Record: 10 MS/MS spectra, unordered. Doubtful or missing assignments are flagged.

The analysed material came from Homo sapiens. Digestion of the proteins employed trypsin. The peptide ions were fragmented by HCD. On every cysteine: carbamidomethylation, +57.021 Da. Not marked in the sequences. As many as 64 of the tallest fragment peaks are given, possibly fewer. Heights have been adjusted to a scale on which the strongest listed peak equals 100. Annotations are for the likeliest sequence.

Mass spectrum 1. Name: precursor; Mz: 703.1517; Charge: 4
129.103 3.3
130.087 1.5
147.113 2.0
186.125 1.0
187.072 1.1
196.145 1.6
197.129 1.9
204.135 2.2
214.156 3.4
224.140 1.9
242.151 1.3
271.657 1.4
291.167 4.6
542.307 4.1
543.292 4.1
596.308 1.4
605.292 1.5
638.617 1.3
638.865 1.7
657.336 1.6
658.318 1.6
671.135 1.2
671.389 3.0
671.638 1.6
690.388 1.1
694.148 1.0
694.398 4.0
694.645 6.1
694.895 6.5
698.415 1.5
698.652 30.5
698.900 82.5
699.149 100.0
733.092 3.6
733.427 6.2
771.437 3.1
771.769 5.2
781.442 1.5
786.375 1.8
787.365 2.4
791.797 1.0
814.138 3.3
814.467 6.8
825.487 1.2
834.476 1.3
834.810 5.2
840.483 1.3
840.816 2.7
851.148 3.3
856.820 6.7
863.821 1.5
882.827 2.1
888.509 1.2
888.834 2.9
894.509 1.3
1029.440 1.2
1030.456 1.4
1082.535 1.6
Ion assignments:
147.113 → y1 +K
204.135 → y2 +G
291.167 → y3 +S
605.292 → y7
733.092 → y20^3
771.437 → y21^3 +D
814.138 → y22^3 +K
856.820 → y23^3 +Q
894.509 → y24^3 +L
671.135 → y24^4
242.151 → b2 +QL
840.483 → b22^3
129.103 → y1-H2O
130.087 → y1-NH3
186.125 → y2-H2O
224.140 → b2-H2O
596.308 → b5-NH3
214.156 → a2
698.652 → p-H2O^4
698.900 → p-NH3^4
187.072 → internal GE
671.389 → y24^4 iso1
671.638 → y24^4 iso2
699.149 → p-NH3^4 iso1
733.427 → y20^3 iso1
771.769 → y21^3 iso1
814.467 → y22^3 iso1
840.816 → b22^3 iso1
Rank 1: QLQKDKQVYRATHRLLLLGAGESGK
How sure: good
Monoisotopic mass: 2808.5722 Da; Mass error: +1.9 ppm; Explained intensity: 80%

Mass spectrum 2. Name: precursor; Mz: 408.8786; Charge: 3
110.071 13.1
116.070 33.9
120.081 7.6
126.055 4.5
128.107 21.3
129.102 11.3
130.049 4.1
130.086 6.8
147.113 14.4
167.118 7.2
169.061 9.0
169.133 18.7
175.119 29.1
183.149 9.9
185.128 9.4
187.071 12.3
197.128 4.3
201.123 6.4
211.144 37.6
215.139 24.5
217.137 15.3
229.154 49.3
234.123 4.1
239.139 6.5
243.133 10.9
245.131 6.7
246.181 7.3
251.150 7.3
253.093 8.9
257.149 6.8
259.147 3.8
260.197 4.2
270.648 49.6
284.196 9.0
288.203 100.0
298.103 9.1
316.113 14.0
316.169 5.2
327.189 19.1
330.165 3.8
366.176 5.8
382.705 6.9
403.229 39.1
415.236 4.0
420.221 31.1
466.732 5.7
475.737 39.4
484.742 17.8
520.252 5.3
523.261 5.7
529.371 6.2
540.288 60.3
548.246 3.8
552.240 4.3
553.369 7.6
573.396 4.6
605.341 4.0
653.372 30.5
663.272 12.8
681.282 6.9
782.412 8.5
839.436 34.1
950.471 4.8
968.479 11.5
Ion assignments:
175.119 → y1 +R
288.203 → y2 +L
403.229 → y3 +D
540.288 → y4 +H
270.648 → y4^2
653.372 → y5 +L
327.189 → y5^2
782.412 → y6 +E
839.436 → y7 +G
420.221 → y7^2
968.479 → y8 +E
484.742 → y8^2
257.149 → b2 +[Acetyl]-TL
523.261 → y4-NH3
382.705 → y6-H2O^2
950.471 → y8-H2O
475.737 → y8-H2O^2
239.139 → b2-H2O
116.070 → a1
229.154 → a2
169.061 → internal EG-H2O
187.071 → internal EG
215.139 → internal LE-CO
243.133 → internal LE
251.150 → internal LH
253.093 → internal HD
298.103 → internal EGE-H2O
316.113 → internal EGE
366.176 → internal LHD
110.071 → H immonium
Rank 1: [Acetyl]-TLEGELHDLR
How sure: firm
Monoisotopic mass: 1223.6146 Da; Mass error: -0.5 ppm; Explained intensity: 71%

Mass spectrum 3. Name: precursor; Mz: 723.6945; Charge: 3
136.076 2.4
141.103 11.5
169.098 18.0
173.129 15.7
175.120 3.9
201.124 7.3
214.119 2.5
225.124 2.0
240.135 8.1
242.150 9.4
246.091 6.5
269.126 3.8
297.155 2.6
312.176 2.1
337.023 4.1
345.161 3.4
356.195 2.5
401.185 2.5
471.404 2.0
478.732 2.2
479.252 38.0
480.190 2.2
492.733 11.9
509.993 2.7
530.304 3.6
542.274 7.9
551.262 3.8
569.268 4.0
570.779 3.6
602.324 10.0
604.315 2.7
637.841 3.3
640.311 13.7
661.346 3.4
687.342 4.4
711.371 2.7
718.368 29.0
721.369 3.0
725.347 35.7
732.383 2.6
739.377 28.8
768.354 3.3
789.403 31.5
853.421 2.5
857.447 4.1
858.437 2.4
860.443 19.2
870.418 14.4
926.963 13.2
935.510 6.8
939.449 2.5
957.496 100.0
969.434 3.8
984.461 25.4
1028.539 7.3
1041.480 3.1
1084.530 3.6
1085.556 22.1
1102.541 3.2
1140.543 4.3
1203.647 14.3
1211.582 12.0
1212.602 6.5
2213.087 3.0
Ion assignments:
175.120 → y1 +R
530.304 → y5
661.346 → y6 +M
718.368 → y7 +G
789.403 → y8 +A
860.443 → y9 +A
957.496 → y10 +P
479.252 → y10^2
1028.539 → y11 +A
1085.556 → y12 +G
569.268 → b6
640.311 → b7 +A
739.377 → b8 +V
870.418 → b9 +M
984.461 → b10 +N
492.733 → b10^2
542.274 → b11^2 +V
1140.543 → b12 +G
570.779 → b12^2
1211.582 → b13 +A
551.262 → b6-H2O
721.369 → b8-H2O
141.103 → internal AP-CO
169.098 → internal AP
173.129 → internal TV-CO
201.124 → internal TV
214.119 → internal NV
240.135 → internal APA
242.150 → internal AAV
246.091 → internal MN
297.155 → internal GAPA
345.161 → internal VMN
356.195 → internal NAAV
Rank 1: SGSHTVAVMNVGAPAAGMNAAVR isolated at M+1
How sure: good
Monoisotopic mass: 2167.0626 Da; Explained intensity: 75%

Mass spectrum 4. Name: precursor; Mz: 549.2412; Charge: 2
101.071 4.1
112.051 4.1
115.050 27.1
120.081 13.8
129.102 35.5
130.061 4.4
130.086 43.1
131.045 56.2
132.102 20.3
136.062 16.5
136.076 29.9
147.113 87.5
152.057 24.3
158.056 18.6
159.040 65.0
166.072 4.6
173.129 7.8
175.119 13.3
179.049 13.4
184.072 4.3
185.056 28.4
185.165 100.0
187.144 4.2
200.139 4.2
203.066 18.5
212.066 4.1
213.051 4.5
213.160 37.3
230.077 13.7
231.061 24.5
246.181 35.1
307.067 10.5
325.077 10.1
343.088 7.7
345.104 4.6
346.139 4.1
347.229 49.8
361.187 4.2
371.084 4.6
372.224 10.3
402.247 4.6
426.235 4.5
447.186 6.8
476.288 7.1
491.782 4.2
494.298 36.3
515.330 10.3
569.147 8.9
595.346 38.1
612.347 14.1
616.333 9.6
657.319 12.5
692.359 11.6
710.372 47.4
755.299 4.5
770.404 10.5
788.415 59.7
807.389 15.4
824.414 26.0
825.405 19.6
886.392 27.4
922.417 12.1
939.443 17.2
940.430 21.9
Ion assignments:
147.113 → y1 +K
246.181 → y2 +V
347.229 → y3 +T
494.298 → y4 +F
595.346 → y5 +T
710.372 → y6 +D
824.414 → y7 +N
939.443 → y8 +D
159.040 → b1 +[Carbamyl]-N[Deamidated]
129.102 → y1-H2O
130.086 → y1-NH3
476.288 → y4-H2O
692.359 → y6-H2O
807.389 → y7-NH3
922.417 → y8-NH3
371.084 → b3-NH3
131.045 → a1
230.077 → internal DN
345.104 → internal DND
120.081 → F immonium
Rank 1: [Carbamyl]-N[Deamidated]DNDTFTVK
How sure: fair
Competing matches: [Carbamyl]-NDN[Deamidated]DTFTVK [speculative]
Same sequence; the site is what is uncertain.

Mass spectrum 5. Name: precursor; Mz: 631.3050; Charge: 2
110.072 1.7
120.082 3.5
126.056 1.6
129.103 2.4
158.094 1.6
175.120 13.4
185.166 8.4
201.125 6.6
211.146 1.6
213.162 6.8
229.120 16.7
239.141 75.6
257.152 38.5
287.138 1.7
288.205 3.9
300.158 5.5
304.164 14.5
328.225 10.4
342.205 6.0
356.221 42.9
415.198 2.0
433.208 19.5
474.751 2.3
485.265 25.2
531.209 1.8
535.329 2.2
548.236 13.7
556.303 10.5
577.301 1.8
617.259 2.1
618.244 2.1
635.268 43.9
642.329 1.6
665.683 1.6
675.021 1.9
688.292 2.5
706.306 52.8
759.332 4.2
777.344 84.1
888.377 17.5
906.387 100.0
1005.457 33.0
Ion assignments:
175.120 → y1 +R
304.164 → y2 +E
433.208 → y3 +E
548.236 → y4 +D
635.268 → y5 +S
706.306 → y6 +A
777.344 → y7 +A
906.387 → y8 +E
1005.457 → y9 +V
257.152 → b2 +[Acetyl]-TI
356.221 → b3 +V
485.265 → b4 +E
556.303 → b5 +A
158.094 → y1-NH3
287.138 → y2-NH3
415.198 → y3-H2O
531.209 → y4-NH3
617.259 → y5-H2O
618.244 → y5-NH3
688.292 → y6-H2O
759.332 → y7-H2O
888.377 → y8-H2O
239.141 → b2-H2O
328.225 → a3
185.166 → internal IV-CO
201.125 → internal VE-CO
213.162 → internal IV
229.120 → internal VE
300.158 → internal VEA
342.205 → internal IVE
Rank 1: [Acetyl]-TIVEAASDEER
How sure: firm
Monoisotopic mass: 1260.5834 Da; Mass error: +9.6 ppm; Explained intensity: 96%

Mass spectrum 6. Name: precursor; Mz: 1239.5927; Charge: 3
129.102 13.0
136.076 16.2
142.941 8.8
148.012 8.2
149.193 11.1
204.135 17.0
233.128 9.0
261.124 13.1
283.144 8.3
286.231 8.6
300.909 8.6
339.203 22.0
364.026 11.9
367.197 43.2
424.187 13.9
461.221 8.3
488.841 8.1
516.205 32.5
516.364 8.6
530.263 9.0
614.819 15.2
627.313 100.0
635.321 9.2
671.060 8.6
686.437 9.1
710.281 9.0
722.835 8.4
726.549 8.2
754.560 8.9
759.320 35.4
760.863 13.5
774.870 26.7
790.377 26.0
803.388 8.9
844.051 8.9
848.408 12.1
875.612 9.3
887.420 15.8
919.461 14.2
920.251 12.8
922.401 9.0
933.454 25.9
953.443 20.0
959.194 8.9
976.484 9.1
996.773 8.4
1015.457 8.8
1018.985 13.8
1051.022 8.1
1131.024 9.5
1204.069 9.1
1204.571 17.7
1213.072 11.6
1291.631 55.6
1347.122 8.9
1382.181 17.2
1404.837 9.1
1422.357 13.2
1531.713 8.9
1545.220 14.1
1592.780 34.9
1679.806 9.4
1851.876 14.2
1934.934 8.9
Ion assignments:
204.135 → y2 +GK
367.197 → y3 +Y
530.263 → y4 +Y
627.313 → y5 +P
790.377 → y6 +Y
953.443 → y7 +Y
1291.631 → y10 +PLQ
1592.780 → y13 +PGF
1679.806 → y14 +S
516.205 → b4
759.320 → b6 +KD
887.420 → b7 +K
774.870 → b13^2
848.408 → b14^2 +F
933.454 → b16^2 +GL
1018.985 → b18^2 +GN
1213.072 → b22^2
1382.181 → b25^2 +PLQ
1545.220 → b27^2 +YY
129.102 → y1-H2O
1531.713 → b13-NH3
1131.024 → b21-NH3^2
1204.069 → b22-H2O^2
1204.571 → b22-NH3^2
233.128 → internal YP-CO
261.124 → internal YP
339.203 → internal PLQ
424.187 → internal YYP
136.076 → Y immonium
Rank 1: RDEDKDKVGNVEYFGLGNSPGFPLQYYPYYGK isolated at M+1
How sure: good
Monoisotopic mass: 3714.7631 Da; Explained intensity: 66%

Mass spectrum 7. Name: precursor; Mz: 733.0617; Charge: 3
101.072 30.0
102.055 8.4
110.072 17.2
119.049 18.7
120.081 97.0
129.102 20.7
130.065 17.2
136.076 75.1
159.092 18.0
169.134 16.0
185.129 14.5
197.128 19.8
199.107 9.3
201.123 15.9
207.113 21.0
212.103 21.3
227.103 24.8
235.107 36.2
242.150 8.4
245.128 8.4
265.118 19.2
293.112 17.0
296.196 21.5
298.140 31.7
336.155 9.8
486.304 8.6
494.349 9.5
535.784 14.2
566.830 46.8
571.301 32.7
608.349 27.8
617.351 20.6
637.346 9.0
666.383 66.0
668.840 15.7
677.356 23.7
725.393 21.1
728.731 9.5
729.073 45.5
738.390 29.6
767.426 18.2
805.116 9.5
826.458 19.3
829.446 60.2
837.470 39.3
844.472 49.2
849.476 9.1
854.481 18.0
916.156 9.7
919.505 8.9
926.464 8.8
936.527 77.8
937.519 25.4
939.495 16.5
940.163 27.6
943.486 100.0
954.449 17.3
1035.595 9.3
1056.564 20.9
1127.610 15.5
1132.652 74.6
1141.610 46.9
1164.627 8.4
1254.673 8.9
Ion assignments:
666.383 → y6
829.446 → y7 +Y
943.486 → y8 +N
1056.564 → y9 +I
1127.610 → y10 +A
677.356 → y12^2 +PE
245.128 → b2 +FP
486.304 → b4 +IK
844.472 → b7 +WTA
535.784 → b9^2 +PE
1141.610 → b10 +A
571.301 → b10^2
1254.673 → b11 +I
129.102 → y1-H2O
926.464 → y8-NH3
668.840 → y12-NH3^2
826.458 → b7-H2O
185.129 → internal AI
199.107 → internal PE-CO
227.103 → internal PE
298.140 → internal APE
102.055 → E immonium
120.081 → F immonium
136.076 → Y immonium
159.092 → W immonium
Rank 1: FPIKWTAPEAINYGTFTIK
How sure: good
Monoisotopic mass: 2196.1619 Da; Mass error: +0.6 ppm; Explained intensity: 48%

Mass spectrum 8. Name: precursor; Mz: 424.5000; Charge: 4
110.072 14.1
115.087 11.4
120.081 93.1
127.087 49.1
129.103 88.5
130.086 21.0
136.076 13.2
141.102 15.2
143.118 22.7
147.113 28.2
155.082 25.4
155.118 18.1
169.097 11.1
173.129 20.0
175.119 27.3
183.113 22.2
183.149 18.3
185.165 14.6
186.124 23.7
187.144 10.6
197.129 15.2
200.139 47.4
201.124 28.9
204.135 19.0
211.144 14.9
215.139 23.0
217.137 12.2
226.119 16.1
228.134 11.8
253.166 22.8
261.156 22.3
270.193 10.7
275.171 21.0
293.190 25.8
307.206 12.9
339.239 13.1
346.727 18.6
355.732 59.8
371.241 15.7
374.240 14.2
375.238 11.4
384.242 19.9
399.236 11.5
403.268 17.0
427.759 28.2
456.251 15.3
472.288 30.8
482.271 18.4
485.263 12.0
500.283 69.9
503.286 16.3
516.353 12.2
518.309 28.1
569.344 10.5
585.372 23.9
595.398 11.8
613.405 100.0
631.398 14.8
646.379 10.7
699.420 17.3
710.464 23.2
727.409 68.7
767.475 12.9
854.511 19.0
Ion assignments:
147.113 → y1 +K
204.135 → y2 +G
275.171 → y3 +A
403.268 → y4 +K
516.353 → y5 +L
613.405 → y6 +P
307.206 → y6^2
710.464 → y7 +P
355.732 → y7^2
767.475 → y8 +G
384.242 → y8^2
854.511 → y9 +S
427.759 → y9^2
270.193 → b2 +LR
399.236 → b3 +E
500.283 → b4 +T
727.409 → b6 +LN
646.379 → b12^2
129.103 → y1-H2O
130.086 → y1-NH3
186.124 → y2-H2O
253.166 → b2-NH3
127.087 → b2-NH3^2
482.271 → b4-H2O
371.241 → a3
472.288 → a4
699.420 → a6
155.082 → internal GP
173.129 → internal IS-CO
183.113 → internal IS-H2O
183.149 → internal PL-CO
187.144 → internal TL-CO
197.129 → internal TL-H2O
200.139 → internal KA
201.124 → internal IS
211.144 → internal PL
215.139 → internal TL
228.134 → internal LN
339.239 → internal PLK
Rank 1: LRETLNISGPPLKAGK isolated at M+1
How sure: tentative
Competing matches: LRETLN[Deamidated]ISGPPLKAGK [tentative]
A deamidated peptide is hard to tell from a heavier isotope of the unmodified one.

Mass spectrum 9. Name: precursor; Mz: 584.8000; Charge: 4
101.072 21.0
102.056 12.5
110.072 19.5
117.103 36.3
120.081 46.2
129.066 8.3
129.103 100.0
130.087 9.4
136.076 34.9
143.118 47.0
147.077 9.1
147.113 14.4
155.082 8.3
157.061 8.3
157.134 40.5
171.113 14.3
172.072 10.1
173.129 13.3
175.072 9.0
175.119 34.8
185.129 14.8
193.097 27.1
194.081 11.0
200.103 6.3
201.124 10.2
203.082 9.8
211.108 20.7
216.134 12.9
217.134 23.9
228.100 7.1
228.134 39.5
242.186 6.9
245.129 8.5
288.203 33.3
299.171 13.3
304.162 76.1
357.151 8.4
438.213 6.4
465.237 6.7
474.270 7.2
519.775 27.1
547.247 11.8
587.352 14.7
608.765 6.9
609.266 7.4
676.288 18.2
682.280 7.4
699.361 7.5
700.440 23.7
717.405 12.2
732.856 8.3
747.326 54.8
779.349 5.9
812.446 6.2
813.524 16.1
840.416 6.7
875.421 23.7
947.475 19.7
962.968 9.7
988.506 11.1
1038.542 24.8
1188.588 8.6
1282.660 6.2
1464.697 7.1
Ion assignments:
175.119 → y1 +R
304.162 → y2 +E
547.247 → y4 +QD
676.288 → y5 +E
747.326 → y6 +A
875.421 → y7 +K
438.213 → y7^2
988.506 → y8 +L
1188.588 → y10 +AE
1464.697 → y12 +FE
732.856 → y12^2
840.416 → y14^2 +SK
962.968 → y17^2 +SSA
228.134 → b2 +VQ
299.171 → b3 +A
211.108 → b2-NH3
101.072 → Q immonium
102.056 → E immonium
120.081 → F immonium
Rank 1: VQALSSASKFEAELKAEQDER
How sure: firm
Monoisotopic mass: 2335.1656 Da; Mass error: +2.3 ppm; Explained intensity: 36%

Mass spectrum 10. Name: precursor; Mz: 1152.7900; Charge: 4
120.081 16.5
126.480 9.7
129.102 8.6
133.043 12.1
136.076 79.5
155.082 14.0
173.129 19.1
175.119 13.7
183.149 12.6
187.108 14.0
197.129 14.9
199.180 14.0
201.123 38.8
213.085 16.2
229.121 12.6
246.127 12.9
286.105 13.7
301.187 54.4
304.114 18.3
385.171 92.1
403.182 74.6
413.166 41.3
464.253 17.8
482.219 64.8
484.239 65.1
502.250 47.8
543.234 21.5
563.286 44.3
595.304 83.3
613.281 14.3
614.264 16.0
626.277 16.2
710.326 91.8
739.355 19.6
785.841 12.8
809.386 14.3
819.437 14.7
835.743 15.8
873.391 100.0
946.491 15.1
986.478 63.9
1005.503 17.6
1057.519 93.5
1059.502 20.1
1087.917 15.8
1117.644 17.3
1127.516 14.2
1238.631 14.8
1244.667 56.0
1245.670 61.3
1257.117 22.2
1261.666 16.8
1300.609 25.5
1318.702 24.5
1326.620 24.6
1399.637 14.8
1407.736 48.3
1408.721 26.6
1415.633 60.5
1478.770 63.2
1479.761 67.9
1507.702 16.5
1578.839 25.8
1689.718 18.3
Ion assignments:
175.119 → y1 +R
482.219 → y3 +CF
595.304 → y4 +I
710.326 → y5 +D
873.391 → y6 +Y
986.478 → y7 +L
1057.519 → y8 +A
1300.609 → y10 +NE
1415.633 → y11 +D
187.108 → b2 +VS
403.182 → b4 +DT
502.250 → b5 +V
385.171 → b4-H2O
484.239 → b5-H2O
173.129 → internal TV-CO
201.123 → internal TV
229.121 → internal VE
286.105 → internal SDT-H2O
304.114 → internal SDT
120.081 → F immonium
133.043 → C(cam) immonium
136.076 → Y immonium
Rank 1: VSDTVVEPYNATLSIHQLVENTDETYCIDNEALYDICFR isolated at M+1
How sure: good
Monoisotopic mass: 4606.1156 Da; Explained intensity: 52%